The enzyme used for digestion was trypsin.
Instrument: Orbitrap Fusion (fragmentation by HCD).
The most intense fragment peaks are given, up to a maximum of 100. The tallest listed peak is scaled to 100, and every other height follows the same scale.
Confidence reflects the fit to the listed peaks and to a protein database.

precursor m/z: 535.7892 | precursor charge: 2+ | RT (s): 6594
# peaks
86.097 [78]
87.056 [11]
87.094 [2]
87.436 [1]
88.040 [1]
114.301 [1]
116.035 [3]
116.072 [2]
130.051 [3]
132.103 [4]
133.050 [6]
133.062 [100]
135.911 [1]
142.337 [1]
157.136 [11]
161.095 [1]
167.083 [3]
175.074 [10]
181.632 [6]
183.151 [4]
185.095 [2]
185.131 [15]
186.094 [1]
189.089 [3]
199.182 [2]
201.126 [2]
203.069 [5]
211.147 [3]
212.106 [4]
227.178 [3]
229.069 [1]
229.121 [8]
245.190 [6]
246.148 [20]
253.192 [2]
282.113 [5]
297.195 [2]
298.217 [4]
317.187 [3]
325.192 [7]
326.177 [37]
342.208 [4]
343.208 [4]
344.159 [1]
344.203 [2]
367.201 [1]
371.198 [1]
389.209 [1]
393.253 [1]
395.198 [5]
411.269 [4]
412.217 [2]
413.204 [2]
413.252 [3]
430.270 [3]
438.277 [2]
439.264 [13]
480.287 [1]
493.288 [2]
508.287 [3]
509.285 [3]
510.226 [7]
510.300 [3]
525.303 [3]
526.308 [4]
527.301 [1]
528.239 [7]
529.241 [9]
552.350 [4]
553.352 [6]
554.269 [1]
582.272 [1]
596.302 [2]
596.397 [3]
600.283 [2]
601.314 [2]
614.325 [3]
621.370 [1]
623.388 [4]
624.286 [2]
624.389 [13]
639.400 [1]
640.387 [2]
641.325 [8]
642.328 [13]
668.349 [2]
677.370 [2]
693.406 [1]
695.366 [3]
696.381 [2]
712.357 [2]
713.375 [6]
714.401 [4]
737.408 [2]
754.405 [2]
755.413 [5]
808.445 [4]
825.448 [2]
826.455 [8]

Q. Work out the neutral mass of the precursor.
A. Multiplying (m/z − 1.00728) by 2 gives a neutral mass of 1069.564 Da.

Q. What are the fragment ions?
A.
  86.097 imm(L/I)
  87.056 imm(N)
  88.040 a1
  116.035 y1-NH3
  133.062 y1
  157.136 int IA-CO
  167.083 int SP-H2O
  175.074 a2
  183.151 int PL-CO
  185.095 int SP
  185.131 int IA
  199.182 int II-CO
  203.069 b2
  211.147 int PL
  227.178 int II
  229.121 y2-NH3
  246.148 y2
  282.113 b3-H2O
  298.217 int IIA
  317.187 y3
  326.177 int PLD
  342.208 int LDI
  395.198 b4-H2O
  413.204 b4
  413.252 y4-NH3
  430.270 y4
  439.264 int PLDI
  510.226 b5-H2O
  528.239 b5
  552.350 int PLDII
  623.388 int PLDIIA
  641.325 b6
  754.405 b7
  825.448 b8

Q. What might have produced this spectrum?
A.
#1 DSPLDIIAIN, probability 99%

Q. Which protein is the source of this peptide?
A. Glyceraldehyde-3-phosphate dehydrogenase GAPA1, chloroplastic (GAPA1, P25856), residues 85 to 94; it is shared, with other genes numbering 1.

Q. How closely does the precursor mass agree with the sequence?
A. Compared with the calculated m/z (535.7900), the error amounts to -1.6 ppm.

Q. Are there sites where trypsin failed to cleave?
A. No missed cleavages.